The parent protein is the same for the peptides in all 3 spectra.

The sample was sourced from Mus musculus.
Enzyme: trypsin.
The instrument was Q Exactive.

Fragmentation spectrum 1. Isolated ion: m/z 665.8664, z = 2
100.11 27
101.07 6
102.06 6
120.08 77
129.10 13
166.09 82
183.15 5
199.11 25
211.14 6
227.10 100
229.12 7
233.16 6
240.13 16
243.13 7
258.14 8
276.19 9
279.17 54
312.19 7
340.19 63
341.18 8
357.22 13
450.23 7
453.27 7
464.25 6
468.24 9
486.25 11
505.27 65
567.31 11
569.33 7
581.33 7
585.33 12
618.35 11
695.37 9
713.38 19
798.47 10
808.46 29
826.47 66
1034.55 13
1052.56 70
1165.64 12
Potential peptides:
- EKVEVQLPELF - 99%
Ions assigned:
100.11 27 (?)
101.07 6 (immonium Q)
102.06 6 (a1)
120.08 77 (immonium F)
129.10 13 (?)
166.09 82 (y1)
183.15 5 (internal LP-CO)
199.11 25 (internal PE-CO)
211.14 6 (internal LP)
227.10 100 (internal PE)
229.12 7 (internal VE)
233.16 6 (?)
240.13 16 (b2-H2O)
243.13 7 (internal EL)
258.14 8 (b2)
276.19 9 (?)
279.17 54 (y2)
312.19 7 (?)
340.19 63 (b3-NH3)
341.18 8 (?)
357.22 13 (b3)
450.23 7 (?)
453.27 7 (internal LPEL)
464.25 6 (?)
468.24 9 (b4-H2O)
486.25 11 (b4)
505.27 65 (y4)
567.31 11 (b5-H2O)
569.33 7 (?)
581.33 7 (?)
585.33 12 (b5)
618.35 11 (y5)
695.37 9 (b6-H2O)
713.38 19 (b6)
798.47 10 (a7)
808.46 29 (b7-H2O)
826.47 66 (b7)
1034.55 13 (b9-H2O)
1052.56 70 (b9)
1165.64 12 (b10)

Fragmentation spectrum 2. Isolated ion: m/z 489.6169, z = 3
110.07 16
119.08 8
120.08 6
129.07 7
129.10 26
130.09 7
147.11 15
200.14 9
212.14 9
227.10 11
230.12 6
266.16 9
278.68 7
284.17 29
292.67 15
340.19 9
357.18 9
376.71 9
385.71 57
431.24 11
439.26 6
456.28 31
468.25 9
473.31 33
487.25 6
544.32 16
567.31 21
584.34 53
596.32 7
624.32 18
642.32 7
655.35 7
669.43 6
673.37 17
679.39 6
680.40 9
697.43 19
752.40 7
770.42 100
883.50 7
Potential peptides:
- KVEVQLPELFHK - 99%
Ions assigned:
110.07 16 (immonium H)
119.08 8 (?)
120.08 6 (immonium F)
129.07 7 (?)
129.10 26 (y1-H2O)
130.09 7 (y1-NH3)
147.11 15 (y1)
200.14 9 (?)
212.14 9 (?)
227.10 11 (internal PE)
230.12 6 (?)
266.16 9 (y2-H2O)
278.68 7 (?)
284.17 29 (y2)
292.67 15 (b5²⁺)
340.19 9 (b3-NH3)
357.18 9 (internal EVQ)
376.71 9 (y6-H2O²⁺)
385.71 57 (y6²⁺)
431.24 11 (y3)
439.26 6 (b4-NH3)
456.28 31 (b4)
468.25 9 (internal QLPE)
473.31 33 (?)
487.25 6 (internal PELF)
544.32 16 (y4)
567.31 21 (b5-NH3)
584.34 53 (b5)
596.32 7 (?)
624.32 18 (internal PELFH)
642.32 7 (?)
655.35 7 (y5-H2O)
669.43 6 (a6)
673.37 17 (y5)
679.39 6 (?)
680.40 9 (b6-NH3)
697.43 19 (b6)
752.40 7 (y6-H2O)
770.42 100 (y6)
883.50 7 (y7)

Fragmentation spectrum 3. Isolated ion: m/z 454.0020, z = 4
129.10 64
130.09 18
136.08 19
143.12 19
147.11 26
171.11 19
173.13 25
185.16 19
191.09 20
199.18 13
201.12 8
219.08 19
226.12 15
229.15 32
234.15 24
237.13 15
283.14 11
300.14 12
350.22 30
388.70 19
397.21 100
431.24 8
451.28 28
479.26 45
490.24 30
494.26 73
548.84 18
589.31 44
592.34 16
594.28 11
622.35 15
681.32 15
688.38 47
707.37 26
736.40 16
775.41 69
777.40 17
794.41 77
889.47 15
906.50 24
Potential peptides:
- IVHEIDSILGNKPYSK - 99%
Ions assigned:
129.10 64 (y1-H2O)
130.09 18 (y1-NH3)
136.08 19 (immonium Y)
143.12 19 (internal LG-CO)
147.11 26 (y1)
171.11 19 (internal LG)
173.13 25 (internal SI-CO)
185.16 19 (a2)
191.09 20 (?)
199.18 13 (?)
201.12 8 (internal SI)
219.08 19 (?)
226.12 15 (?)
229.15 32 (?)
234.15 24 (y2)
237.13 15 (internal VH)
283.14 11 (?)
300.14 12 (?)
350.22 30 (b3)
388.70 19 (b7-H2O²⁺)
397.21 100 (y3)
431.24 8 (?)
451.28 28 (?)
479.26 45 (b4)
490.24 30 (?)
494.26 73 (y4)
548.84 18 (?)
589.31 44 (?)
592.34 16 (b5)
594.28 11 (?)
622.35 15 (y5)
681.32 15 (?)
688.38 47 (?)
707.37 26 (b6)
736.40 16 (y6)
775.41 69 (y7-H2O)
777.40 17 (?)
794.41 77 (b7)
889.47 15 (b8-H2O)
906.50 24 (y8)

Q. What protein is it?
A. Voltage-gated potassium channel subunit beta-2 (Kcnab2, P62482).

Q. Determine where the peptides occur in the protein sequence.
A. EKVEVQLPELF (223-233), KVEVQLPELFHK (224-235), IVHEIDSILGNKPYSK (347-362).

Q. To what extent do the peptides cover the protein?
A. 8%, that is 29 of 367 residues.